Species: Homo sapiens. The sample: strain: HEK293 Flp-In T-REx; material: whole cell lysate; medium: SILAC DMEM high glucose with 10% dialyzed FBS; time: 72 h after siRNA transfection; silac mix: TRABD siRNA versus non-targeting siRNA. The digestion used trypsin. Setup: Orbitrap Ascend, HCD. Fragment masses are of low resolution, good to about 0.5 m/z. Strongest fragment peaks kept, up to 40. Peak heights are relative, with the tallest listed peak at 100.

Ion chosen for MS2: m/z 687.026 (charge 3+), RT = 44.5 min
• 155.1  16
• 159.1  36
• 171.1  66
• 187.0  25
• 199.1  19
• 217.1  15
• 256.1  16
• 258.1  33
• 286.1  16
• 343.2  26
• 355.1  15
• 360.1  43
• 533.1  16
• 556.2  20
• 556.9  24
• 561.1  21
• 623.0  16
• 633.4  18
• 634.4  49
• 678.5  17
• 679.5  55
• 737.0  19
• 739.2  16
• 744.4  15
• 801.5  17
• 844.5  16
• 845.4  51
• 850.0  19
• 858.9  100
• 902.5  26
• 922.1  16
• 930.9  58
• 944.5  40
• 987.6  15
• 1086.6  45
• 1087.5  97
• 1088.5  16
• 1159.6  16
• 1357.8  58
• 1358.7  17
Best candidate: VVGSPFDPTTEQGPQIDK[Label:13C(6)15N(2)]K[Label:13C(6)15N(2)] (99%)
PTMs: a heavy SILAC label on K18 and a heavy SILAC label on K19 | Theoretical neutral mass: 2058.0604 Da | Intensity explained: 48% | From protein: Retinal dehydrogenase 2 (ALDH1A2, O94788) | Taxon: Homo sapiens | Precursor neutral mass: 2058.056 Da
Peak labels:
155.1	y1
171.1	a2
199.1	b2
256.1	b3
343.2	b4
556.9	b11-H2O^2
679.5	y12^2
737.0	y13^2
744.4	y6
801.5	y7
850.0	y15-H2O^2
858.9	y15^2
902.5	y16^2
922.1	y17-H2O^2
930.9	y17^2
1159.6	y10
1357.8	y12
1358.7	y12 iso1